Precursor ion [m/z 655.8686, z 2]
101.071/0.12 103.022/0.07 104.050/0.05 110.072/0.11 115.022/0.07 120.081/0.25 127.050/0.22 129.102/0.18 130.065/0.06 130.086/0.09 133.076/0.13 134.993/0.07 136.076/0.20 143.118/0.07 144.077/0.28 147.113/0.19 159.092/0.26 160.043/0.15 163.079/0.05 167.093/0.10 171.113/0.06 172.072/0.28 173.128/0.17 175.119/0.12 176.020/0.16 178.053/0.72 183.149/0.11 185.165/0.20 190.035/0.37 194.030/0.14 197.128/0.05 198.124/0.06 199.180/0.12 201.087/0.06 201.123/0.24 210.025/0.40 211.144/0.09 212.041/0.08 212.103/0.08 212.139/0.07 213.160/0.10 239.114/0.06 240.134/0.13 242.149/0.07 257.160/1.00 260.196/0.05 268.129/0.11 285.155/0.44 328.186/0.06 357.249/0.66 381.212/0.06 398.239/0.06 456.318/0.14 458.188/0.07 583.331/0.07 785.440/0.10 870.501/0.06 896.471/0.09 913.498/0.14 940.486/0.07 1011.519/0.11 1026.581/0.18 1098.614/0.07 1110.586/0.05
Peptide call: (+57.02)-NLLQEAEVPIK
Estimated confidence: medium, 75%
Runners-up: something unlisted (very low, 25%)
Observed mass: 1309.723 Da
Ion assignments:
- y1+, 147.113
- y2+, 260.196
- y3+, 357.249
- y4+, 456.318
- y7+, 785.440
- y8+, 913.498
- y9+, 1026.581
- b1+, 172.072
- b2+, 285.155
- b3+, 398.239
- y1-H2O+, 129.102
- y1-NH3+, 130.086
- y8-NH3+, 896.471
- b2-NH3+, 268.129
- b3-NH3+, 381.212
- a1+, 144.077
- a2+, 257.160
- int QEAE, 458.188
- immonium Q, 101.071

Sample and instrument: Organism of origin: Macrostomum lignano. Conditions of this sample: strain: DV1; material: adhesive footprints. Protease used: trypsin. MS instrument: Q Exactive | fragmentation: HCD.